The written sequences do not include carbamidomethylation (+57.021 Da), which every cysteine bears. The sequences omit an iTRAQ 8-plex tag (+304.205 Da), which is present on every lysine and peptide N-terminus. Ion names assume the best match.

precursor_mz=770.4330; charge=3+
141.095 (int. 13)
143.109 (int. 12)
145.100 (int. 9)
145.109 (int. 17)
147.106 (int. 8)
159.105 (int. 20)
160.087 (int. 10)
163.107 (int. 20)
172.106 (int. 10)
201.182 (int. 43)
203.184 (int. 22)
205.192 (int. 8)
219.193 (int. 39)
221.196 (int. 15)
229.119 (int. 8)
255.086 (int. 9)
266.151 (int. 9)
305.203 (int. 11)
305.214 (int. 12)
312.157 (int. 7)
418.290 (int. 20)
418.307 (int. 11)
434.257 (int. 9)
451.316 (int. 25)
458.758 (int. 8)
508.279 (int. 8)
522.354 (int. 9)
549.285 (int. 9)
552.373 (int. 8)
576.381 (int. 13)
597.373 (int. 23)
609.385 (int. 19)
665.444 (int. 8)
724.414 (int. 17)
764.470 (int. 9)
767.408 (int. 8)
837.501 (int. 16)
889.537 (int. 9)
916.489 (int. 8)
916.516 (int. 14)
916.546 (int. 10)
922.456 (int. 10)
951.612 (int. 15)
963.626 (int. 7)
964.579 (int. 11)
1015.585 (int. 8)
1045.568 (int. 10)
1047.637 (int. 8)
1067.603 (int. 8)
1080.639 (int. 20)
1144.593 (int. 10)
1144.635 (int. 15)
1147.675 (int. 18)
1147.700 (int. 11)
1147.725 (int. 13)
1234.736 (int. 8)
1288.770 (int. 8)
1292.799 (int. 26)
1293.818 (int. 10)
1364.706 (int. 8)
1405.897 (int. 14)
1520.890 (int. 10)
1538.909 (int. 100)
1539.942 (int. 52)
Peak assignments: 451.316 -> y1 +K | 552.373 -> y2 +T | 609.385 -> y3 +G | 305.203 -> y3²⁺ | 724.414 -> y4 +D | 837.501 -> y5 +I | 418.290 -> b1 +I | 576.381 -> b3 +TG | 916.516 -> b6 +PNE | 1015.585 -> b7 +V | 1144.635 -> b8 +E | 1147.675 -> y8-H2O | 305.214 -> tag ion
Best hit: ITGPNEVEVTQIDGTK
Confidence: high
Mods: only the fixed ones | Molecular formula: C86[13C]14H169N25[15N]2O34 | Theoretical neutral mass: 2308.2736 Da | Bonds covered: 10 of 15 | Measured neutral mass: 2308.277 Da | Order not fixed by the main ion series: T2-G3, P4-E6, V9-Q11

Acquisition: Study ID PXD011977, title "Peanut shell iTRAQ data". The sample was sourced from Arachis hypogaea. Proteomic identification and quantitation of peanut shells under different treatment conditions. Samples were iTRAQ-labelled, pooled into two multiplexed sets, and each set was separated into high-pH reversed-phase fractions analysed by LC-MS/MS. Sample details: run type: fraction series; material: shell; extract: high-pH reversed-phase peptide fraction; itraq channels: mixed treatment conditions. Cleavage enzyme: trypsin. Spectrometer: TripleTOF 5600.